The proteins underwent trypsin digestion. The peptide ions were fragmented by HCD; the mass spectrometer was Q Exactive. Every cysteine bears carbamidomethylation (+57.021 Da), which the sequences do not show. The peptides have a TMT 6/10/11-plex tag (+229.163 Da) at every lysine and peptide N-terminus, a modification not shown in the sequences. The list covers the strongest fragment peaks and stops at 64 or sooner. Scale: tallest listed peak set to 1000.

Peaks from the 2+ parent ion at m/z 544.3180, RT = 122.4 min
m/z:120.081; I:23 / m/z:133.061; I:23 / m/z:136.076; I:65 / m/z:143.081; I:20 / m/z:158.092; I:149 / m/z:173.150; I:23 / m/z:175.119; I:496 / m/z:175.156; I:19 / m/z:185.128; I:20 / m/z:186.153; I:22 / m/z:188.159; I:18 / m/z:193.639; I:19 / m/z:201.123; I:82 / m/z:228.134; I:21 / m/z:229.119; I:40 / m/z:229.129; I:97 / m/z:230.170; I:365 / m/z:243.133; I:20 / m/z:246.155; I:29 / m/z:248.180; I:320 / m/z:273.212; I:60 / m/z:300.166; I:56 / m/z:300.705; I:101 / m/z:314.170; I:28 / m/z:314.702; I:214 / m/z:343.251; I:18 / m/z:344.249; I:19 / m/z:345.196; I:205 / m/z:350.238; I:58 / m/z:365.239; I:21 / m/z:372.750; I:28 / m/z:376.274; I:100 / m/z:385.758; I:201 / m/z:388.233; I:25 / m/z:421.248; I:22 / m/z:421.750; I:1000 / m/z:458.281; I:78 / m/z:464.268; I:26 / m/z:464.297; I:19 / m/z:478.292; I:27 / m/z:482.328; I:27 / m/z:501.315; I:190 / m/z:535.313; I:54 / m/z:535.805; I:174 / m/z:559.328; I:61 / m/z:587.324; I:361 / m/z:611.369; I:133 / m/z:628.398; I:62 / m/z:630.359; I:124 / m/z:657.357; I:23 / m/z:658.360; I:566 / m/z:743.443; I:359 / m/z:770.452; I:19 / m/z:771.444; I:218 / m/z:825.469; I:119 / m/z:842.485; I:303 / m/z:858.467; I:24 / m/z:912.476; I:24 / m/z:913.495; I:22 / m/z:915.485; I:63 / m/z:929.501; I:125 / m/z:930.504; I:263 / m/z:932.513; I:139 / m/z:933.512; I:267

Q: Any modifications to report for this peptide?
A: No, there is none to report.

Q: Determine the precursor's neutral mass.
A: M = (m/z − 1.00728) × 2 = 1086.621 Da.

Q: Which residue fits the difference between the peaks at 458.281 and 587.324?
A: The gap equals 129.043 and corresponds to glutamate (E), which has a residue mass of 129.043.

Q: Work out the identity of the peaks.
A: 175.119 -> y1 +R, 246.155 -> y2 +A, 501.315 -> y5 +AIA, 630.359 -> y6 +E, 743.443 -> y7 +L, 345.196 -> b1 +D, 458.281 -> b2 +L, 587.324 -> b3 +E, 658.360 -> b4 +A, 771.444 -> b5 +I, 842.485 -> b6 +A, 158.092 -> y1-NH3, 229.129 -> y2-NH3, 300.166 -> y3-NH3, 559.328 -> a3, 535.313 -> precursor-H2O++, 535.805 -> precursor-NH3++, 143.081 -> internal AA, 185.128 -> internal AI, 243.133 -> internal LE, 314.170 -> internal LEA, 230.170 -> intact tag

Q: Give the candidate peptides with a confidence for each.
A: DLEAIAAR
Assignment confidence: very high

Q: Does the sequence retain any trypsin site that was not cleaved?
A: None.